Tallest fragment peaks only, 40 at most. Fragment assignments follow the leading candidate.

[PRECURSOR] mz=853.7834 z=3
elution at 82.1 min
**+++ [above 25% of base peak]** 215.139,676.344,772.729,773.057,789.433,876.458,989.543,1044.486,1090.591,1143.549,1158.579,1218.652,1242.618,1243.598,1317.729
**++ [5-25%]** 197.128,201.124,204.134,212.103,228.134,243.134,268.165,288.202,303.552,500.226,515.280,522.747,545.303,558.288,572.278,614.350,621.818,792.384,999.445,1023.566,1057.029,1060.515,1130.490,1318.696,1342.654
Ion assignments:
197.128,internal TL-H2O
201.124,internal LS
215.139,internal TL
228.134,internal VQ
288.202,y2
515.280,b5
522.747,b10^2
545.303,y4
572.278,b11^2
614.350,b6
621.818,b12^2
676.344,y5
789.433,y6
876.458,y7
989.543,y8
1044.486,b10
1090.591,y9
1143.549,b11
1218.652,y10
1242.618,b12
1317.729,y11
Candidate sequences:
1. TAKDVVEN[Deamidated]GEVVVQTLSLMEQLR, very likely, 95%
PTMs: deamidation on N8; Calculated mass: 2558.3262 Da; Explained intensity: 62%; Backbone bonds with an ion: 13 of 22; Precursor neutral mass: 2558.328 Da

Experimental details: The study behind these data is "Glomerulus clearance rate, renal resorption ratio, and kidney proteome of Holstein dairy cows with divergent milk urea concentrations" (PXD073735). Taxon: Bos taurus. Experimental condition: strain: German Holstein; material: kidney cortex and medulla; medium: total mixed ration, 15% crude protein. For digestion, trypsin was used. Instrument = Q Exactive HF.